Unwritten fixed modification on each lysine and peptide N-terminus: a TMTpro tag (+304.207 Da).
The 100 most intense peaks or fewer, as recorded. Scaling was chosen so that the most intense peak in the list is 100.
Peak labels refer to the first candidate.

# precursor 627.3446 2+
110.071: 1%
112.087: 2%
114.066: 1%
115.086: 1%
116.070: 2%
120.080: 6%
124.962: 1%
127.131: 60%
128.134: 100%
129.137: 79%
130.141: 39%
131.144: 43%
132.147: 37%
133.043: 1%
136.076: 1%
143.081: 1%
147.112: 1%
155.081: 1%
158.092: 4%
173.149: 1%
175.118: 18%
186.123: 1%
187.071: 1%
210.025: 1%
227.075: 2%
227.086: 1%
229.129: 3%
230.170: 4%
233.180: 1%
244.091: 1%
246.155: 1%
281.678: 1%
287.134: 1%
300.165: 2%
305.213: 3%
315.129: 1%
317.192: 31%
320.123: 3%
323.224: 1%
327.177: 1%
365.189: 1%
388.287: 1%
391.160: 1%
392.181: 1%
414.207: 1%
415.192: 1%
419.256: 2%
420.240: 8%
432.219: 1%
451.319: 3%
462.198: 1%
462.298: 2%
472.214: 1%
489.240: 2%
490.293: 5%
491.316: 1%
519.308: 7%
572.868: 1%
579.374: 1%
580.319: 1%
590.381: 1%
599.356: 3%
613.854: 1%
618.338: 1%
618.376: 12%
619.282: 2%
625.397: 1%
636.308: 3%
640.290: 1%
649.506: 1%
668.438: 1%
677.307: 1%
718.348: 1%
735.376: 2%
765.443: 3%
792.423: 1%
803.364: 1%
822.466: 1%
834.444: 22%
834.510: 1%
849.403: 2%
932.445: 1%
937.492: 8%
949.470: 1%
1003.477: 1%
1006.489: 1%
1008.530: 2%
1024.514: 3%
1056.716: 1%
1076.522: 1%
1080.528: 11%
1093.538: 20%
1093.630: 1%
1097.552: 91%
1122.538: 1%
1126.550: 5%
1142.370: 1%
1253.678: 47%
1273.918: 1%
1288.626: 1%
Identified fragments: 175.118 [y1]; 246.155 [y2]; 317.192 [y3]; 432.219 [y4]; 489.240 [y5]; 636.308 [y6]; 735.376 [y7]; 834.444 [y8]; 420.240 [b1]; 519.308 [b2]; 618.376 [b3]; 765.443 [b4]; 822.466 [b5]; 937.492 [b6]; 1008.530 [b7]; 158.092 [y1-17]; 229.129 [y2-17]; 300.165 [y3-17]; 414.207 [y4-18]; 415.192 [y4-17]; 472.214 [y5-17]; 619.282 [y6-17]; 718.348 [y7-17]; 491.316 [a2]; 590.381 [a3]; 618.338 [parent-18^2]; 1253.678 [parent]; 244.091 [internal GDA]; 315.129 [internal GDAA]; 320.123 [internal FGD]; 391.160 [internal FGDA]; 112.087 [Imm-R-17]; 120.080 [Imm-F]; 305.213 [whole tag]; 127.131 [reporter]; 128.134 [reporter]; 129.137 [reporter]; 130.141 [reporter]; 131.144 [reporter]; 132.147 [reporter]
Match: DVVFGDAAR, 0.99
Molecular formula: C49[13C]7H89N13[15N]2O17
Precursor error: +0.8 ppm
Neutral mass: 1252.675 Da
Residues the ladder does not order: none

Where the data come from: Photo-proximity labeling with antibody-conjugated flavin photocatalysts was used in live primary rat neurons to biotinylate and recover proteins near the GluA1 subunit of AMPA receptors. Enriched proteins were quantified by TMT multiplexed proteomics to find interactors, leading to a calcium sensor involved in homeostatic plasticity. Conditions of this sample: organism: Rattus norvegicus; material: primary neurons. Digestion: trypsin. The experiment used Orbitrap Exploris 480 as its mass spectrometer. Fragment m/z values are singly charged equivalents where a charge could be assigned, and as recorded otherwise.